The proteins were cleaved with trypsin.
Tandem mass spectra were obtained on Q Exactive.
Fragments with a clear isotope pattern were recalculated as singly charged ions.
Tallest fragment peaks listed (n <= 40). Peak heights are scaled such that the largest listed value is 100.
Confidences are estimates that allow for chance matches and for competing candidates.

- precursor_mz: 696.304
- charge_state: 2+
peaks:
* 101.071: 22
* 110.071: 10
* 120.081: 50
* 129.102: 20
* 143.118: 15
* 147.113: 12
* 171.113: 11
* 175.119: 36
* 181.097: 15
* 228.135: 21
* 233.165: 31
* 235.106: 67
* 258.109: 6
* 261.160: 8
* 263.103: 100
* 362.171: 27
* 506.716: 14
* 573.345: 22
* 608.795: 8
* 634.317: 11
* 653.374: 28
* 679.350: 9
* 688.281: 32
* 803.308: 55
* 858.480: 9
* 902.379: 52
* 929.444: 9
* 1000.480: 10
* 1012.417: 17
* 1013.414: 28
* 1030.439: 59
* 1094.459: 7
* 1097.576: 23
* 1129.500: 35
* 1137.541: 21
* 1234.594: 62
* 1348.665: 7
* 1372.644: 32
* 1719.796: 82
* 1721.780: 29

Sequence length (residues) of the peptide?
A total of 11 residues.

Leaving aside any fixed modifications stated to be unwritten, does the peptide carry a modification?
Yes, as follows: carbamidomethylation on C7.

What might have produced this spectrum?
DFVQVDC[+57.0215]HTDR
P(correct): 0.99

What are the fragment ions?
mz,ion
175.119,y1
688.281,y5
803.308,y6
902.379,y7
1030.439,y8
1129.500,y9
263.103,b2
362.171,b3
1012.417,y8-H2O
1013.414,y8-NH3
506.716,y8-H2O 2+
235.106,a2
228.135,VQ internal
101.071,imm Q
110.071,imm H
120.081,imm F